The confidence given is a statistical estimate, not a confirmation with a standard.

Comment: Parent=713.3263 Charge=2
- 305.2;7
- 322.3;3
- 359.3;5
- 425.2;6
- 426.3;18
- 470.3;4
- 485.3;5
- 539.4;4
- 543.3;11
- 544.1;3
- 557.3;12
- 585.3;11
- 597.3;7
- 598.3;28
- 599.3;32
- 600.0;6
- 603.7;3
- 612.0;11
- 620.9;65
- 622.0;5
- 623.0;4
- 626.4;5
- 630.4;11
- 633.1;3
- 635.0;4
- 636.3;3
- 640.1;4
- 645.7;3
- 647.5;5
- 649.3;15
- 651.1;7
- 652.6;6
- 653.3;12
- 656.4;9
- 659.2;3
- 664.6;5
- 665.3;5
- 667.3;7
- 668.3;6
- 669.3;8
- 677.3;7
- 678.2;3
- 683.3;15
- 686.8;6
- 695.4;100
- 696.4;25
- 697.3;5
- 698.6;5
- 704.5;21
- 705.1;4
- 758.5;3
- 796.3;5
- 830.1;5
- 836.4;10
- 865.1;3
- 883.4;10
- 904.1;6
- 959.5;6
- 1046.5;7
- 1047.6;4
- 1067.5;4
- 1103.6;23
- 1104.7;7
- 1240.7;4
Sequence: GQHGSGSGQSPSPSR
Match probability: 99%
Mods: none
Calculated monoisotopic mass: 1424.6393 Da
Bonds covered: 8 of 14
From protein: Hornerin (HRNR, Q86YZ3)
Order not shown by the fragments: G1-Q2, G6-G8, P11-S12, P13-R15
Marked peaks: 305.2 -> b3-H2O; 359.3 -> y3; 543.3 -> y5; 612.0 -> y13-H2O++; 620.9 -> y13++; 630.4 -> y6; 704.5 -> p-H2O++; 758.5 -> y7; 796.3 -> b9; 883.4 -> b10; 959.5 -> y10; 1046.5 -> y11; 1047.6 -> y11 isotope; 1067.5 -> b12; 1103.6 -> y12; 1104.7 -> y12 isotope; 1240.7 -> y13

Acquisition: The sample was obtained from Homo sapiens. The proteins underwent trypsin digestion. Fragmented using CID. Fragment masses are of low resolution, good to about 0.5 m/z.